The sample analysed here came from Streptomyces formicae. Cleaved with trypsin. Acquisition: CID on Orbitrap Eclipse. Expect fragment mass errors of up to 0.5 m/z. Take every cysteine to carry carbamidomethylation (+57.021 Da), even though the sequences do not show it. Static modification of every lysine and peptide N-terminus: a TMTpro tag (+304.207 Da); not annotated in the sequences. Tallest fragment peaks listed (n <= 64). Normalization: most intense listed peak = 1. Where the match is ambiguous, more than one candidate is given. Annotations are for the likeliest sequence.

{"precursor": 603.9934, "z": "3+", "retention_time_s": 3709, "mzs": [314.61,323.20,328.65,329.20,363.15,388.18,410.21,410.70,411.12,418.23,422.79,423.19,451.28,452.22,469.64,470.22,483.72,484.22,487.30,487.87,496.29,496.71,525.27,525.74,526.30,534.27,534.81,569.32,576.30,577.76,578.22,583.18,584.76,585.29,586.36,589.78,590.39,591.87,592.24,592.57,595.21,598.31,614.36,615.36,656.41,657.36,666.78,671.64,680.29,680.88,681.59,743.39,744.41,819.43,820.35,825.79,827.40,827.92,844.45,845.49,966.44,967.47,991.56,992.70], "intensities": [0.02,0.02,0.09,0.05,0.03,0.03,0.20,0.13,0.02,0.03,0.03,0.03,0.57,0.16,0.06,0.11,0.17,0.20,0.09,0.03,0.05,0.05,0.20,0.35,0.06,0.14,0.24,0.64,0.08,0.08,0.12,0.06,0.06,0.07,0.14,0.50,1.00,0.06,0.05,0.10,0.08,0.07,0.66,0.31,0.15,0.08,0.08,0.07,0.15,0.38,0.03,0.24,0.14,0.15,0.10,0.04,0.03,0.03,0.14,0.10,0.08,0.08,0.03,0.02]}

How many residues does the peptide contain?
9 residues.

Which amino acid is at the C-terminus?
Lysine, i.e. K.

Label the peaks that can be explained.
{"b3++": 328.65, "b4++": 410.21, "y4++": 422.79, "y1": 451.28, "y1 13C": 452.22, "b5++": 484.22, "y5-H2O++": 487.30, "y5++": 496.29, "b6-H2O++": 525.27, "b6++": 534.27, "y6++": 578.22, "b7-H2O++": 589.78, "y2": 614.36, "y2 13C": 615.36, "b3": 656.41, "b3 13C": 657.36, "b8++": 680.29, "y3": 743.39, "y3 13C": 744.41, "b4": 819.43, "b4 13C": 820.35, "y4-NH3": 827.40, "y4": 844.45, "b5": 966.44, "y5": 991.56}

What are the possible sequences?
HDVYFTEYK
Assignment confidence: 99%

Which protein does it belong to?
Amine oxidase (KY5_6313, A0A291QHY4), residues 343 to 351.

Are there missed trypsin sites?
None were missed.